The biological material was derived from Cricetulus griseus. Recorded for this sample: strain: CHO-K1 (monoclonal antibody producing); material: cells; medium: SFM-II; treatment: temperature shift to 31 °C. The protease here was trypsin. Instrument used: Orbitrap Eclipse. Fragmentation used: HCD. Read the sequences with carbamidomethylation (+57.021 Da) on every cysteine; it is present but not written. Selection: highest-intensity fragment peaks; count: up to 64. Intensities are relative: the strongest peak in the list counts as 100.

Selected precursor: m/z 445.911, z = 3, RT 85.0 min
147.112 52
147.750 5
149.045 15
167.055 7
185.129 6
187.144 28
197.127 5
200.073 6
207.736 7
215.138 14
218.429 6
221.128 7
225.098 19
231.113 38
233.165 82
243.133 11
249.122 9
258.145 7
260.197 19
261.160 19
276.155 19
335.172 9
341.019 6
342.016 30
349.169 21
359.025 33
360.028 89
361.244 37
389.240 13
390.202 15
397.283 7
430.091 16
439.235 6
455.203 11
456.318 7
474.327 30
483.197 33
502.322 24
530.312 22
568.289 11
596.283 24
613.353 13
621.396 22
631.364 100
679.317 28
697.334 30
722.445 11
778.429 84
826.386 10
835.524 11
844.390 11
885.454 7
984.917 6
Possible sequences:
* EFSHITFLTIK 99%
Modifications: none; Monoisotopic mass: 1334.7234 Da; Bond coverage: 8 of 10; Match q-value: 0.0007; Observed mass: 1334.711 Da; Order taken from the database: E1-F2, S3-H4
Fragment matches: y1 147.112, a2 249.122, y2 260.197, b6-H2O(2+) 349.169, y3 361.244, y4-H2O 456.318, y4 474.327, b4-H2O 483.197, y9(2+) 530.312, b5-H2O 596.283, y5 621.396, b6-H2O 697.334, y6 722.445, y7 835.524, b7-H2O 844.390
Probably mixed in: LFELLEK (2+, m/z 446.26): b2 261.160, y2 276.155, y3 389.240, b3 390.202, y4 502.322, y5 631.364, y6 778.429